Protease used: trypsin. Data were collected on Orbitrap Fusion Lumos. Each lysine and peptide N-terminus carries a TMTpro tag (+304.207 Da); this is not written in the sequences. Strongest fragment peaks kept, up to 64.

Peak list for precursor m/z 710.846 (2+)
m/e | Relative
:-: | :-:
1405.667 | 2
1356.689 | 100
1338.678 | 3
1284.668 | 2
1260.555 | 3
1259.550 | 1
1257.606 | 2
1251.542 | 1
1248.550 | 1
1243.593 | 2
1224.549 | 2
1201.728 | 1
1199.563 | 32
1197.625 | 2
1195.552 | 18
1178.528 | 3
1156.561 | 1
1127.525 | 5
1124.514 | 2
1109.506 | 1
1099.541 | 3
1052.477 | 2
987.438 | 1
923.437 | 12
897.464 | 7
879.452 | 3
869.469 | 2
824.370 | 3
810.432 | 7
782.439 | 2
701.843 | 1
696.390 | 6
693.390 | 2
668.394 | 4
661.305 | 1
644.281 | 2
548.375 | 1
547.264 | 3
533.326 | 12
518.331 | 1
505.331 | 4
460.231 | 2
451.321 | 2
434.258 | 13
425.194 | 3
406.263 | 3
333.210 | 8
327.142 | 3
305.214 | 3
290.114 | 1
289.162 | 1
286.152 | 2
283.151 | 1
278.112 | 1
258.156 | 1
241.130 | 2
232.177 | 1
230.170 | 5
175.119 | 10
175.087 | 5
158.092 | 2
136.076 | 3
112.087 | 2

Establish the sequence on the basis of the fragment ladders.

Given a precursor m/z of 710.846 and a charge of 2+, the neutral mass equals 1419.677 Da.

b series | from N-terminus | start H+ (1.007):
b1 434.258: +433.251 = E with the terminal +304.21
b2 533.326: +99.068 = V
b3 696.390: +163.064 = Y
b4 810.432: +114.042 = N
b5 897.464: +87.032 = S
b? 1099.541: +202.077 = possibly A + M, or C + V, or D + S, or T + T (order not shown)
Beyond the last b ion, up to the whole peptide (MH+, less water): 303.13 = possibly M(+15.99) + R (order not shown)

Reading, N- to C-terminus: EVYNS<gap 202.077><gap 303.13> (unresolved stretches are given as masses).

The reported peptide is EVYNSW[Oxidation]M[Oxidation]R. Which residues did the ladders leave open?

202.077 = W[Oxidation] (calculated 202.074)
303.13 = M[Oxidation]R (calculated 303.137)
Peptide mass: 1419.678 Da (calculated).

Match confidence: 90%
Interpreted peaks:
- 175.12: y1
- 987.44: y7
- 434.26: b1
- 533.33: b2
- 696.39: b3
- 810.43: b4
- 897.46: b5
- 1099.54: b6
- 158.09: y1-NH3
- 258.16: y2-CH4SO
- 460.23: y3-CH4SO
- 547.26: y4-CH4SO
- 661.31: y5-CH4SO
- 824.37: y6-CH4SO
- 923.44: y7-CH4SO
- 879.45: b5-H2O
- 406.26: a1
- 505.33: a2
- 668.39: a3
- 782.44: a4
- 869.47: a5
- 701.84: p-H2O++
- 112.09: imm R-NH3
- 136.08: imm Y
- 305.21: cleaved tag